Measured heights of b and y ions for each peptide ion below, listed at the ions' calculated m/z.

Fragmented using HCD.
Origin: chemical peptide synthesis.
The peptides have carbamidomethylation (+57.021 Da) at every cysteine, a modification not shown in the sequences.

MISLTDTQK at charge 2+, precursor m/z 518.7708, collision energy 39
147.113(14.27)[y1]  245.132(30.57)[b2]  275.171(23.71)[y2]
332.164(10.89)[b3]  376.219(55.27)[y3]  491.246(26.95)[y4]
592.294(50.44)[y5]  705.378(17.65)[y6]  792.410(100.00)[y7]
905.494(11.46)[y8]

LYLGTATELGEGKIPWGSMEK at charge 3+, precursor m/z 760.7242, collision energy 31
147.113(26.83)[y1]  276.155(6.57)[y2]  277.155(79.74)[b2]
494.228(5.11)[y4]  538.284(7.14)[y9(2+)]  551.249(13.34)[y5]
566.795(4.53)[y10(2+)]  716.369(13.31)[y13(2+)]  737.329(5.65)[y6]
780.890(7.21)[y14(2+)]  831.414(21.78)[y15(2+)]  834.381(100.00)[y7]
866.932(15.14)[y16(2+)]  917.456(8.71)[y17(2+)]  945.967(50.68)[y18(2+)]
947.466(12.49)[y8]  1002.509(56.35)[y19(2+)]  1003.009(53.03)[b19(2+)]
1075.560(6.98)[y9]  1084.041(7.46)[y20(2+)]  1132.582(16.86)[y10]
1261.625(5.65)[y11]  1318.646(30.49)[y12]  1431.730(10.22)[y13]

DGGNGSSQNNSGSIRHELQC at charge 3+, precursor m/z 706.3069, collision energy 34
173.056(72.27)[b2]  179.048(100.00)[y1]  230.077(39.53)[b3]
307.107(30.74)[y2]  344.120(12.56)[b4]  401.142(9.00)[b5]
420.191(13.87)[y3]  550.269(3.98)[y9(2+)]  593.785(7.68)[y10(2+)]
650.807(12.12)[y11(2+)]  686.293(13.89)[y5]  707.828(24.84)[y12(2+)]
771.858(14.07)[y13(2+)]  815.374(38.89)[y14(2+)]  842.394(20.36)[y6]
858.890(17.13)[y15(2+)]  887.400(22.91)[y16(2+)]  955.478(7.76)[y7]
1042.510(10.68)[y8]  1099.531(26.73)[y9]  1186.563(25.10)[y10]
1300.606(14.55)[y11]  1414.649(14.75)[y12]

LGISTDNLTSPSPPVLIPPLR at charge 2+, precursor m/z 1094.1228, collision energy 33
171.113(2.24)[b2]  175.119(5.03)[y1]  284.197(3.52)[b3]
371.229(1.95)[b4]  385.256(3.20)[y3]  482.309(100.00)[y4]
587.304(3.57)[b6]  595.393(5.88)[y5]  701.346(3.49)[b7]
708.477(3.80)[y6]  814.430(6.42)[b8]  904.598(2.54)[y8]
1001.651(18.18)[y9]  1088.683(3.60)[y10]  1185.735(47.14)[y11]
1272.767(26.56)[y12]  1373.815(28.25)[y13]  1486.899(5.73)[y14]
1600.942(4.20)[y15]  1715.969(3.13)[y16]

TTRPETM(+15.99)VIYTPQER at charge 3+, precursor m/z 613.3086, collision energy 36
175.119(15.45)[y1]  203.103(3.16)[b2]  265.140(10.52)[y4(2+)]
315.664(2.70)[y5(2+)]  359.204(5.62)[b3]  417.195(17.15)[b7(2+)]
432.220(4.20)[y3]  466.729(6.57)[b8(2+)]  503.272(1.97)[y8(2+)]
529.273(36.40)[y4]  585.299(6.96)[b5]  630.321(25.66)[y5]
686.347(14.06)[b6]  793.384(100.00)[y6]  833.382(39.38)[b7]
906.468(28.25)[y7]  932.451(28.05)[b8]  1005.536(9.99)[y8]
1045.535(5.93)[b9]

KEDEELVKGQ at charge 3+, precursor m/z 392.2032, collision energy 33
147.076(19.00)[y1]  204.098(12.12)[y2]  216.134(5.68)[y4(2+)]
258.145(9.20)[b2]  272.676(3.40)[y5(2+)]  332.193(76.35)[y3]
373.172(21.05)[b3]  431.261(100.00)[y4]  502.214(26.64)[b4]
544.345(16.63)[y5]  631.257(33.38)[b5]  744.341(4.52)[b6]

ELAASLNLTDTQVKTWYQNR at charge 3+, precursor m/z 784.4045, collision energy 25
175.119(3.02)[y1]  243.134(34.01)[b2]  289.162(2.17)[y2]
314.171(22.22)[b3]  385.208(7.60)[b4]  417.220(1.97)[y3]
472.240(2.76)[b5]  498.257(4.02)[y7(2+)]  547.791(2.41)[y8(2+)]
580.284(8.12)[y4]  585.324(6.04)[b6]  662.344(10.16)[y10(2+)]
699.367(2.48)[b7]  719.857(9.19)[y11(2+)]  766.363(11.00)[y5]
770.381(51.22)[y12(2+)]  826.923(31.49)[y13(2+)]  867.411(14.23)[y6]
883.945(100.00)[y14(2+)]  940.487(45.70)[y15(2+)]  984.003(98.29)[y16(2+)]
995.506(5.95)[y7]  1019.521(49.95)[y17(2+)]  1055.040(69.04)[y18(2+)]
1323.680(2.91)[y10]  1438.707(2.37)[y11]  1539.755(2.62)[y12]